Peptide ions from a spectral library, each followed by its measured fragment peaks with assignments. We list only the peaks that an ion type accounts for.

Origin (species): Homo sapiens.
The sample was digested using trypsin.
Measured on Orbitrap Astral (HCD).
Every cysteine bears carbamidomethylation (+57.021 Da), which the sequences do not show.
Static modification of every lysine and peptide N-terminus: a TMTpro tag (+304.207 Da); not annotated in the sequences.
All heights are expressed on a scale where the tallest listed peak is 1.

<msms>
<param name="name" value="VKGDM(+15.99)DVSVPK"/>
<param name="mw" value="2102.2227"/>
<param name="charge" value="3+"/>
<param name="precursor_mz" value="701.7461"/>
<mz_values>274.690 305.214 376.289 404.283 418.795 451.321 504.820 548.372 635.853 647.443 680.411 685.388 696.078 719.896 728.901 734.473 769.427 833.544 850.474 948.567 1008.638 1031.601 1206.695 1305.766 1392.792 1491.876</mz_values>
<intensity_values>0.06 0.14 0.09 0.11 0.02 0.14 0.17 1.00 0.18 0.06 0.20 0.06 0.03 0.03 0.06 0.08 0.04 0.05 0.03 0.03 0.04 0.03 0.04 0.03 0.04 0.03</intensity_values>
<assignment>"y2++" "intact tag" "a1+" "b1+" "b2++" "y1+" "b4++" "y2+" "b6++" "y3+" "precursor-CH4SO+++" "b7++" "precursor-NH3+++" "b8-H2O++" "b8++" "y4+" "b9-H2O++" "y5+" "y10++" "y6+" "b4+" "y7-CH4SO+" "b6-CH4SO+" "b7-CH4SO+" "b8-CH4SO+" "b9-CH4SO+"</assignment>
</msms>
How sure: 99%

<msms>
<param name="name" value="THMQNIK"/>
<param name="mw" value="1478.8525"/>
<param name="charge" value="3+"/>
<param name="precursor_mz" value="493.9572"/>
<mz_values>110.071 243.109 260.106 263.158 269.106 272.164 305.215 337.684 374.149 378.268 392.707 397.168 401.712 406.263 450.222 451.320 458.734 488.284 515.278 515.327 525.311 529.294 537.803 543.322 546.391 564.403 646.368 661.421 674.363 678.448 788.498 789.479 802.420 806.507 916.466 937.548 1001.552 1029.542</mz_values>
<intensity_values>0.56 0.12 0.12 0.06 0.03 0.72 0.18 0.19 0.06 0.04 0.02 0.02 0.40 0.58 0.08 1.00 0.31 0.07 0.02 0.24 0.14 0.03 0.03 0.99 0.02 0.32 0.12 0.06 0.29 0.31 0.04 0.16 0.04 0.09 0.06 0.05 0.02 0.03</intensity_values>
<assignment>"imm. H" "int QN" "int MQ" "b2-H2O++" "int HM" "b2++" "intact tag" "b3++" "int MQN" "a1+" "b4-H2O++" "int HMQ" "b4++" "b1+" "b5-NH3++" "y1+" "b5++" "precursor-NH3+++" "b6++" "a2+" "b2-H2O+" "y6-NH3++" "y6++" "b2+" "y2-H2O+" "y2+" "a3+" "y3-NH3+" "b3+" "y3+" "y4-H2O+" "y4-NH3+" "b4+" "y4+" "b5+" "y5+" "a6+" "b6+"</assignment>
</msms>
How sure: 99%

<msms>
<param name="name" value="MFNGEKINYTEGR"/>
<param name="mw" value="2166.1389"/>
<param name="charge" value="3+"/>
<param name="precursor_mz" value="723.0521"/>
<mz_values>112.087 136.075 158.092 175.119 232.141 305.214 361.182 436.252 642.862 658.370 697.373 714.912 717.052 739.335 771.937 792.919 852.420 866.445 883.436 1470.785</mz_values>
<intensity_values>0.17 0.30 0.26 0.38 0.58 1.00 0.20 0.53 0.20 0.22 0.24 0.17 0.23 0.30 0.24 0.54 0.28 0.50 0.18 0.19</intensity_values>
<assignment>"imm. R-NH3" "imm. Y" "y1-NH3+" "y1+" "y2+" "intact tag" "y3+" "b1+" "y8++" "b6++" "b3+" "b7++" "precursor-H2O+++" "y6+" "b8++" "y11++" "y7+" "y12++" "b5+" "y10+"</assignment>
</msms>
How sure: 99%